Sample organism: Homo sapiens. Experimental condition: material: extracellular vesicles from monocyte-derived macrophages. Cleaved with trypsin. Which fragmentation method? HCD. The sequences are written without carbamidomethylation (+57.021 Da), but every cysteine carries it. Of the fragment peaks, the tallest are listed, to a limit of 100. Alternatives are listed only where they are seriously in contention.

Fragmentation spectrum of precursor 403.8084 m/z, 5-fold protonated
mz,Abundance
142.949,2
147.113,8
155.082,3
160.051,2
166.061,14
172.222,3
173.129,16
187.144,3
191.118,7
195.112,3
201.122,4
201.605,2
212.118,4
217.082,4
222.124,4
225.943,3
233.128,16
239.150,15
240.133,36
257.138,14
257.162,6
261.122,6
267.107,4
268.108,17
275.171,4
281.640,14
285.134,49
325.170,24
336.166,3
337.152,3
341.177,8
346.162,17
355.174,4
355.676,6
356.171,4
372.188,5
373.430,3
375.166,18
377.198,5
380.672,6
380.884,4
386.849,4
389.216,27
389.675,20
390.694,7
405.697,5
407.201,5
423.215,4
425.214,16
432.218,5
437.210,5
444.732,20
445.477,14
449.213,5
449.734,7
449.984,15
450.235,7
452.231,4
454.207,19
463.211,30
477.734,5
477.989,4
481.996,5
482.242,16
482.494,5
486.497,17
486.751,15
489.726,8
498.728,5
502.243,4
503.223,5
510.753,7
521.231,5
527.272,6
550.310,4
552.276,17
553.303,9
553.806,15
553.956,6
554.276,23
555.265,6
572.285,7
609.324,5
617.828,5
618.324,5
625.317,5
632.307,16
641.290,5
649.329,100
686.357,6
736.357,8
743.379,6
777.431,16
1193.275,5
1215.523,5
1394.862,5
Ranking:
1. AFHSSLHESIQKPYNQK at M+1: highly likely
Molecular formula: C90H136N26O27; Theoretical neutral mass: 2013.0068 Da; Bonds covered: 12 of 16; Protein: Plasma membrane calcium-transporting ATPase 4 (ATP2B4, P23634); Position in protein: 1145-1161; Protein's organism: Homo sapiens; Stretches of unproven order: A1-H3, S4-L6
Identified fragments: {"y5": 649.329, "y3": 389.216, "y5(2+)": 325.170, "y7-NH3(2+)": 444.732, "int PYN": 375.166, "y4": 552.276, "y6": 777.431, "int HSSL": 425.214, "y5-NH3": 632.307, "y9(2+) M+1": 553.806, "y9(2+)": 553.303, "b9-H2O(2+)": 489.726, "y1": 147.113, "b7(2+)": 390.694, "a2": 191.118, "y2-H2O": 257.162, "y11(2+)": 686.357, "b10(2+)": 555.265, "b9(2+)": 498.728, "int PYNQ": 503.223, "b6-H2O": 625.317, "y3-NH3": 372.188, "y10(2+)": 617.828, "b3": 356.171, "y2": 275.171, "y3(2+)": 195.112}